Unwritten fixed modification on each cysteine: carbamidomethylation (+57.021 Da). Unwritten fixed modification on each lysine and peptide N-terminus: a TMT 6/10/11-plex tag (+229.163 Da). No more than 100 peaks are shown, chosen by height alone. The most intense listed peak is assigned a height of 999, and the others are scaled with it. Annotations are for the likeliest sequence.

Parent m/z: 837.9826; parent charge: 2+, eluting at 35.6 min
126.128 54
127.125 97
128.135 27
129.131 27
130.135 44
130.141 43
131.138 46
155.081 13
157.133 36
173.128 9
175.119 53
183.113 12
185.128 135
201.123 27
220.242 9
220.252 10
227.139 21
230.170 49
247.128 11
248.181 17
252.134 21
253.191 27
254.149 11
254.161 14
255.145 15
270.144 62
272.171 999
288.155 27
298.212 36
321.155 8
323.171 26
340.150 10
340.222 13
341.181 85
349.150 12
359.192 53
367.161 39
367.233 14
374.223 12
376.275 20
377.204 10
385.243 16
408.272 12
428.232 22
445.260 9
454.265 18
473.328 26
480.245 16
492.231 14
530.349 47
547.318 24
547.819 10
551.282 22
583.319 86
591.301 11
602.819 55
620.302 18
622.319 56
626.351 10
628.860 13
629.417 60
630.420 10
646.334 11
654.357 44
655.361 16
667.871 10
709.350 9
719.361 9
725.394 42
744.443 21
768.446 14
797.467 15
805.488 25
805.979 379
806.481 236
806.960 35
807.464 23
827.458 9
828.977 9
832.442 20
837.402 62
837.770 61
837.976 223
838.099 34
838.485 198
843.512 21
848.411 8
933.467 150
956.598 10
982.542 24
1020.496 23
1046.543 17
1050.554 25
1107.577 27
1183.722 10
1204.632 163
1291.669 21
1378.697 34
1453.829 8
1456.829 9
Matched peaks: [(376.275, "y1"), (473.328, "y2"), (530.349, "y3"), (629.417, "y4"), (744.443, "y5"), (843.512, "y6"), (956.598, "y7"), (1183.722, "y9"), (377.204, "b1"), (492.231, "b2"), (591.301, "b3"), (719.361, "b4"), (832.442, "b5"), (1046.543, "b7"), (428.232, "b2-CH4SO"), (655.361, "b4-CH4SO"), (768.446, "b5-CH4SO"), (982.542, "b7-CH4SO"), (805.979, "precursor-CH4SO²⁺"), (828.977, "precursor-H2O²⁺"), (837.976, "precursor²⁺"), (230.170, "cleaved tag"), (126.128, "reporter ion"), (127.125, "reporter ion"), (128.135, "reporter ion"), (129.131, "reporter ion"), (130.135, "reporter ion"), (130.141, "reporter ion"), (131.138, "reporter ion"), (630.420, "y4 M+1"), (806.481, "precursor-CH4SO²⁺ M+1"), (838.485, "precursor²⁺ M+1")]
Hits: {"M(ox)DVQIVDVGPK": "90%"}
Modifications: oxidation on M1
Chemical formula: C68[13C]8H129N15[15N]2O22S
Mass error: +4.7 ppm
Explained intensity: 37%
Bonds covered: 10 of 10
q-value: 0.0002
Order not shown by the fragments: none

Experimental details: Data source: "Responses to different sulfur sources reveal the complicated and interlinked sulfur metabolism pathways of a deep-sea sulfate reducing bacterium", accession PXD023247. In terms of species, the sample is from Oceanidesulfovibrio marinus. Protease for the digest: trypsin. Measured on Q Exactive Plus (HCD).